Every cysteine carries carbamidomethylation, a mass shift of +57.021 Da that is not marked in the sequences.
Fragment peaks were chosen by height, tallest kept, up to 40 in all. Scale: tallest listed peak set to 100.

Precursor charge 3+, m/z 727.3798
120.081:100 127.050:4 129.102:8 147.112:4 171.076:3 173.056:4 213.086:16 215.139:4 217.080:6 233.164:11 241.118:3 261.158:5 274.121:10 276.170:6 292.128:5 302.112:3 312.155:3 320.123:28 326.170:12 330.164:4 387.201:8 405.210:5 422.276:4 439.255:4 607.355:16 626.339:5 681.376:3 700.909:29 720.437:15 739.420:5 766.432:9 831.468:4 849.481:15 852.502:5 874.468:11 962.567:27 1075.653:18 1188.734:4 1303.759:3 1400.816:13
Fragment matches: 147.112 is y(1) +K, 422.276 is y(3) +FK, 607.355 is y(5) +GQ, 720.437 is y(6) +L, 849.481 is y(7) +E, 962.567 is y(8) +L, 1075.653 is y(9) +L, 1188.734 is y(10) +I, 1303.759 is y(11) +D, 1400.816 is y(12) +P, 700.909 is y(12)++, 766.432 is y(13)++ +M, 874.468 is y(15)++ +TD, 173.056 is b(2) +GD, 320.123 is b(3) +F, 129.102 is y(1)-H2O, 831.468 is y(7)-H2O, 302.112 is b(3)-H2O, 292.128 is a(3), 213.086 is internal PD, 215.139 is internal LT, 217.080 is internal TD, 233.164 is internal FL-CO, 261.158 is internal FL, 276.170 is internal FK, 312.155 is internal LTD-H2O, 326.170 is internal PDI, 330.164 is internal LTD, 439.255 is internal PDIL, 681.376 is internal PDILLE, 120.081 is immonium F
Putative peptide: GDFLTDMPDILLELGQFKK
Match probability: 99%
Modifications: none
Calculated mass: 2179.1235 Da
Precursor mass error: -2.7 ppm
Matched intensity: 89%
Source protein: Cholinesterase (BCHE, P06276)
Location: 324-342
Species: Homo sapiens
Precursor neutral mass: 2179.118 Da

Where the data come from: Sample organism: Homo sapiens. Fragmented using HCD.